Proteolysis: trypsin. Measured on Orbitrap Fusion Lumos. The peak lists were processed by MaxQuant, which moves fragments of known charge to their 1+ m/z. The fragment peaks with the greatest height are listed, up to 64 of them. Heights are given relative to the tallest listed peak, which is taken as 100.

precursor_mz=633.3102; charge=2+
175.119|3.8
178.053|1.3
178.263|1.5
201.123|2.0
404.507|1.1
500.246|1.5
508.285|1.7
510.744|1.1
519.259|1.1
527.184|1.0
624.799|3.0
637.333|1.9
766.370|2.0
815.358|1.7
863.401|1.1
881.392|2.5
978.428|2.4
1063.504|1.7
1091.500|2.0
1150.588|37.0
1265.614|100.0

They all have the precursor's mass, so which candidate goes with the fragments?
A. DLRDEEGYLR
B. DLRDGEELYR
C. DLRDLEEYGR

DLRDEEGYLR, option A. Matching b and y ions: 11 for A, 8 for B and 7 for C.

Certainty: very strong
Peak identities:
- 175.12: y1
- 508.29: y4
- 637.33: y5
- 766.37: y6
- 881.39: y7
- 519.26: y8^2
- 1150.59: y9
- 500.25: b4
- 815.36: b7
- 978.43: b8
- 1091.50: b9
- 863.40: y7-H2O
- 510.74: y8-NH3^2
- 201.12: a2
- 1063.50: a9
- 624.80: p-NH3^2
- 1265.61: p